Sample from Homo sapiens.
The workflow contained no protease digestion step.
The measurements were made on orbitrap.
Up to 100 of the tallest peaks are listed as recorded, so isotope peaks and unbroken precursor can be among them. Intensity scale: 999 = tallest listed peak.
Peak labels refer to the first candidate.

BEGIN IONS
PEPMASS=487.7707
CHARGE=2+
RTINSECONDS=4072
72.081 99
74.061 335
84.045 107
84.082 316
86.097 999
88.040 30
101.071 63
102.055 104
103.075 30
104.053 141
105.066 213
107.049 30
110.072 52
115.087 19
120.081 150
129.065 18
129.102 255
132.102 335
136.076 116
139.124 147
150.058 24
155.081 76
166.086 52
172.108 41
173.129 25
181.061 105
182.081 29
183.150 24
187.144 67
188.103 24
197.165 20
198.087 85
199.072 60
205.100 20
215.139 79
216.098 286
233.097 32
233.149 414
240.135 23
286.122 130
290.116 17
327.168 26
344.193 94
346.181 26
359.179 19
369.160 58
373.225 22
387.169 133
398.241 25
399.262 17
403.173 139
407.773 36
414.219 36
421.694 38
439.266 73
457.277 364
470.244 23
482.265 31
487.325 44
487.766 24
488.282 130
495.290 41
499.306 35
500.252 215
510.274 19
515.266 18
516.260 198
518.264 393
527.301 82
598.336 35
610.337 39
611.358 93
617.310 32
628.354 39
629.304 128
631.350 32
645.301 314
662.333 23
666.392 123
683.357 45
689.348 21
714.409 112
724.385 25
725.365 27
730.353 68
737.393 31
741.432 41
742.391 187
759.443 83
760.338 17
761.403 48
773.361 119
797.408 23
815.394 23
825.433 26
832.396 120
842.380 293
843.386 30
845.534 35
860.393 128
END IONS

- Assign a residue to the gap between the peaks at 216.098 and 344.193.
  For a gap of 128.095, the match is lysine (K), with residue mass 128.095.

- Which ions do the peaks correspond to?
  y1 (132.10), y2 (233.15), y5 (518.26), y6 (631.35), y7 (759.44), b2 (216.10), b3 (344.19), b4 (457.28), b7 (742.39), y2-H2O (215.14), y3-H2O (346.18), y5-H2O (500.25), y7-H2O (741.43), b2-H2O (198.09), b2-NH3 (199.07), b3-NH3 (327.17), b4-H2O (439.27), b7-H2O (724.39), b7-NH3 (725.37), b8-H2O (825.43), a2 (188.10), int(PG) (155.08), int(MT-CO) (205.10), int(MT) (233.10), int(PGM) (286.12), int(GMT) (290.12), int(PGMT) (387.17), imm(T) (74.06), imm(Q-NH3) (84.05), imm(K-NH3) (84.08), imm(L/I) (86.10), imm(Q) (101.07), imm(M) (104.05)

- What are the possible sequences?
  SQKIPGMTL, probability 99%

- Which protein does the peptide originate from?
  Mitotic checkpoint serine/threonine-protein kinase BUB1 beta (BUB1B, O60566), residues 486 to 494.

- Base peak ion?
  m/z 86.097 = imm(L/I); the immonium ion of leucine or isoleucine.

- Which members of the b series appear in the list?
  b2, b3, b4 and b7.

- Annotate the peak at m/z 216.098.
  That peak, m/z 216.098, is b2: the first 2 residues (SQ), charge 1+.